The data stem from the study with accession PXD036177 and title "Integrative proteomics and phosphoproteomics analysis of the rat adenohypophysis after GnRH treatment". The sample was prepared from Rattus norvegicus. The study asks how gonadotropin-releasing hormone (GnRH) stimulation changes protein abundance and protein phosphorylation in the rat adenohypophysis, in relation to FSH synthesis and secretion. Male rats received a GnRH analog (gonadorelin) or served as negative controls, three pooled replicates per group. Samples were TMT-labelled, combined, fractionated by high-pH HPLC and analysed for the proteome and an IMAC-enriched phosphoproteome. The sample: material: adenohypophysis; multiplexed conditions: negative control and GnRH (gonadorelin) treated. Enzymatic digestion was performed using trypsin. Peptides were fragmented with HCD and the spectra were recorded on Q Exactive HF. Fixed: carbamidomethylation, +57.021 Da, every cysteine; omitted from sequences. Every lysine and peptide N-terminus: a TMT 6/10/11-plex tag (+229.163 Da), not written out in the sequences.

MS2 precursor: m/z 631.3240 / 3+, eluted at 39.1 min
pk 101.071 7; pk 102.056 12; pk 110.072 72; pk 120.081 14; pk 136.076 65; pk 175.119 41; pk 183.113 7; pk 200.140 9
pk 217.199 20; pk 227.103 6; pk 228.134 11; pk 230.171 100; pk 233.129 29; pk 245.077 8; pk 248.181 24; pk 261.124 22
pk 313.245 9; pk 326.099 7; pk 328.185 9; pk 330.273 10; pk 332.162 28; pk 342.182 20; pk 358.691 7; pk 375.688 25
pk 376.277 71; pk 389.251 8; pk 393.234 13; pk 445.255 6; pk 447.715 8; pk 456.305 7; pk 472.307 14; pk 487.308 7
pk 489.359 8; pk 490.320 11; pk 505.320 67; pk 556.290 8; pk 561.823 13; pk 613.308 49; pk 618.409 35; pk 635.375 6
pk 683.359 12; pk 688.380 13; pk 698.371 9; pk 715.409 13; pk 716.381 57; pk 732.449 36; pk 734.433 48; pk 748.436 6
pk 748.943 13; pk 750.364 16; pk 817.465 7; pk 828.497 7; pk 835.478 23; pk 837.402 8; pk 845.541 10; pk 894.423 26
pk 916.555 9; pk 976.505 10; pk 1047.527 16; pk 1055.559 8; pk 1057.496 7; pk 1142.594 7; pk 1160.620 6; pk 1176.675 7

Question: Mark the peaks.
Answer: 175.12 is y_1 +R, 556.29 is y_4 +AFY, 613.31 is y_5 +G, 750.36 is y_6 +H, 375.69 is y_6^2+, 837.40 is y_7 +S, 894.42 is y_8 +G, 447.72 is y_8^2+, 1057.50 is y_9 +Y, 393.23 is b_1 +Y, 734.43 is b_4 +IID, 835.48 is b_5 +T, 1055.56 is b_7 +YG, 1142.59 is b_8 +S, 817.47 is b_5-H2O, 110.07 is immonium H, 120.08 is immonium F, 136.08 is immonium Y, 230.17 is tag ion

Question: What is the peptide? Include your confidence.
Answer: YIIDTYGSHGAFYR (prob. 0.99)